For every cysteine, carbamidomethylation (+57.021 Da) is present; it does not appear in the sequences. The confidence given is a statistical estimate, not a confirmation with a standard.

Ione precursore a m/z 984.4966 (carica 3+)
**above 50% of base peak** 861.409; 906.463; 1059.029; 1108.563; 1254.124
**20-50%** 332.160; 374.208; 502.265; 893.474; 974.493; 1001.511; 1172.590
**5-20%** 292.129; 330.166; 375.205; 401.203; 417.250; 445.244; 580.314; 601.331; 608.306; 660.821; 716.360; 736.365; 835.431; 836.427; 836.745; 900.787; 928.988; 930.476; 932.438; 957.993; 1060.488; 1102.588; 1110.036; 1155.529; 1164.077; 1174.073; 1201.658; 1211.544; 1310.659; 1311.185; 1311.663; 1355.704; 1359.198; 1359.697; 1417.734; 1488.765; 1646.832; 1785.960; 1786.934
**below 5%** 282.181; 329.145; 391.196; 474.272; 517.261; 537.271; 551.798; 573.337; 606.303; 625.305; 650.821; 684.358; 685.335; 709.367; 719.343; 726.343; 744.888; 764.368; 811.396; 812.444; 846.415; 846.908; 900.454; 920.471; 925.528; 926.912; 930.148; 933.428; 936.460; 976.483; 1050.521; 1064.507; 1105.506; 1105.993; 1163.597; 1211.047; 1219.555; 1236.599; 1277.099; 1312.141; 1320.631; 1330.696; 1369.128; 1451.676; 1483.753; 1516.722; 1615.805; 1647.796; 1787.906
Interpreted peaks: 861.409 y7, 974.493 y8, 1102.588 y9, 551.798 y9++, 1201.658 y10, 601.331 y10++, 1330.696 y11, 1417.734 y12, 709.367 y12++, 1488.765 y13, 744.888 y13++, 893.474 y16++, 957.993 y17++, 1001.511 y18++, 1059.029 y19++, 1108.563 y20++, 1172.590 y21++, 1254.124 y22++, 1310.659 y23++, 1359.198 y24++, 906.463 y24+++, 332.160 b3, 445.244 b4, 608.306 b5, 736.365 b6, 835.431 b7, 836.427 y15-NH3++, 1050.521 y19-NH3++, 1164.077 y21-NH3++, 719.343 b6-NH3, 933.428 b8-NH3, 1516.722 b14-H2O, 417.250 a4, 580.314 a5, 282.181 int(API), 292.129 int(YQ), 374.208 int(PIY), 391.196 int(YQV), 502.265 int(PIYQ), 716.360 int(PIYQVD), 1359.697 y24++ M+1
Peptide candidates:
1. YAPIYQVDSEPTVASEVKIPYPEEAR [very strong, 99%]
Modified residues: none
Calculated monoisotopic mass: 2950.4600 Da
Precursor mass error: +2.7 ppm
Intensity explained: 73%
Bond coverage: 16 of 25
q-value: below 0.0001
Neutral mass: 2950.468 Da
Order taken from the database: Y1-A2, P11-V13, P20-R26

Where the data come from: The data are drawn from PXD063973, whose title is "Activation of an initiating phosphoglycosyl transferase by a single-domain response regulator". Sample organism: Myxococcus xanthus DK 1622. Experimental condition: strain: DK1622 background; material: cells. Digestion protease: trypsin. Instrument used: Orbitrap Exploris 480. Fragmentation used: HCD.